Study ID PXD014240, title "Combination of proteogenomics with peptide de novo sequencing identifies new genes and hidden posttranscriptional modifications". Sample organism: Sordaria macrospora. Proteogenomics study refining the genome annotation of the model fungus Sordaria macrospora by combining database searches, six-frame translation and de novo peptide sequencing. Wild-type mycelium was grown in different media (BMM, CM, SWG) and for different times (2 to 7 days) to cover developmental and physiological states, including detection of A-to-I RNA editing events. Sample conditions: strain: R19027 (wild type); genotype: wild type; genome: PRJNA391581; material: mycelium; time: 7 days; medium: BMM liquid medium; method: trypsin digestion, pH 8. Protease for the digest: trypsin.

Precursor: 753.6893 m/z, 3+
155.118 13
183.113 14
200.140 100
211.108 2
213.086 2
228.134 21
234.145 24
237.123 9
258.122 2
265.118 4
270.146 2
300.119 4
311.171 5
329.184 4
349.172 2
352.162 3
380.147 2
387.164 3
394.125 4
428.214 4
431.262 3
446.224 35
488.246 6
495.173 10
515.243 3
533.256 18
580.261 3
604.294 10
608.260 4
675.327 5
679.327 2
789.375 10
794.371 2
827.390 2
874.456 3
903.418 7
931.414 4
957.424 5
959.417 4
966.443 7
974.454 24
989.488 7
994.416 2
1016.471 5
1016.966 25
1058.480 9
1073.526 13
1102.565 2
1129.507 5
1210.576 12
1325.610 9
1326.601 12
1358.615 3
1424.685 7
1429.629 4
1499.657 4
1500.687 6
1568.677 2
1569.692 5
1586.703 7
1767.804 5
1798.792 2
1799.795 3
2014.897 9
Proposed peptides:
1) NITYDDIVDHVANNAASPDSK | 0.99
PTMs: none; Precursor error: +0.4 ppm; Share of listed intensity explained: 69%; From protein: NGG1 protein (SMACR_00331, A0A8S9A4C9); Position in protein: 67-87; Species: Sordaria macrospora; Neutral mass: 2258.046 Da; Stretches of unproven order: N1-I2, D5-I7, S20-K21
Explained peaks:
234.145 y2+
349.172 y3+
446.224 y4+
533.256 y5+
604.294 y6+
675.327 y7+
789.375 y8+
903.418 y9+
974.454 y10+
1073.526 y11+
1210.576 y12+
1325.610 y13+
1424.685 y14+
1767.804 y17+
1016.471 y19++
228.134 b2+
329.184 b3+
428.214 y4-H2O+
515.243 y5-H2O+
957.424 y10-NH3+
2014.897 y19-NH3+
211.108 b2-NH3+
311.171 b3-H2O+
200.140 a2+
213.086 int(PD)
237.123 int(TY-CO)
265.118 int(TY)
300.119 int(SPD)
352.162 int(VDH)
380.147 int(TYD)
394.125 int(YDD)
495.173 int(TYDD)